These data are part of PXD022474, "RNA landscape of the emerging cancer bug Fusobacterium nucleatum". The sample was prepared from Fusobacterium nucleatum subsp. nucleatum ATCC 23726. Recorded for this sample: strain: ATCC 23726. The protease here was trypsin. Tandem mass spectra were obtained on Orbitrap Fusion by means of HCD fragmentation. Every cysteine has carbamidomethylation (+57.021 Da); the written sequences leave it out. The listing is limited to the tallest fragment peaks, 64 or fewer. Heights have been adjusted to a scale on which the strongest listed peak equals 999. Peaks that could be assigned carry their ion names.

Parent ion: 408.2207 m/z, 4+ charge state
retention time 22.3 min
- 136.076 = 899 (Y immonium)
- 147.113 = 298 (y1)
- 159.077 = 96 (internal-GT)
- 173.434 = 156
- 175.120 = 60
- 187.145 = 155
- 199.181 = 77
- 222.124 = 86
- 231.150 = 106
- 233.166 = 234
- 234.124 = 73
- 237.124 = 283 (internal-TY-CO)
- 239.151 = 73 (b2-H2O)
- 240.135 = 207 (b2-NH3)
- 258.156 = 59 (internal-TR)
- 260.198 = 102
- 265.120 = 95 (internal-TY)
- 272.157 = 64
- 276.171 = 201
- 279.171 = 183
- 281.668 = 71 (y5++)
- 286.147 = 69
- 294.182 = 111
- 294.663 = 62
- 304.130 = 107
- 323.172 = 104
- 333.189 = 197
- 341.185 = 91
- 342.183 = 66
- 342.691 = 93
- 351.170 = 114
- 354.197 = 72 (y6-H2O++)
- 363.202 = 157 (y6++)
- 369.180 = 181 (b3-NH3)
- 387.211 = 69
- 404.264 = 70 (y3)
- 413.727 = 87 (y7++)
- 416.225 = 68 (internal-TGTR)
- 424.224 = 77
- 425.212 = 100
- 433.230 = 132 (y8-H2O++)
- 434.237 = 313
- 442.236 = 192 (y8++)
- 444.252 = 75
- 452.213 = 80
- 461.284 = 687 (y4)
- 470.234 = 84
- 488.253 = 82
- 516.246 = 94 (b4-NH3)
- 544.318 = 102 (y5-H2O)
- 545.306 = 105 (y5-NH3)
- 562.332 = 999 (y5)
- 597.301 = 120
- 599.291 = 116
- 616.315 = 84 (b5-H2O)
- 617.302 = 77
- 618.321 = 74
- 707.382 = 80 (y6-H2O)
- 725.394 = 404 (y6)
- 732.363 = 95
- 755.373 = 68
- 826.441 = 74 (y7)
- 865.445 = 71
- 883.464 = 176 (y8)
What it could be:
1) QKEFTLGTYTGTRK (confidence 0.99)
PTMs: none; Theoretical neutral mass: 1628.8522 Da; Backbone bonds with an ion: 7 of 13; Source protein: SH3b domain-containing protein (HMPREF0397_0745, D5RC10); Location: 349-362; Neutral mass: 1628.854 Da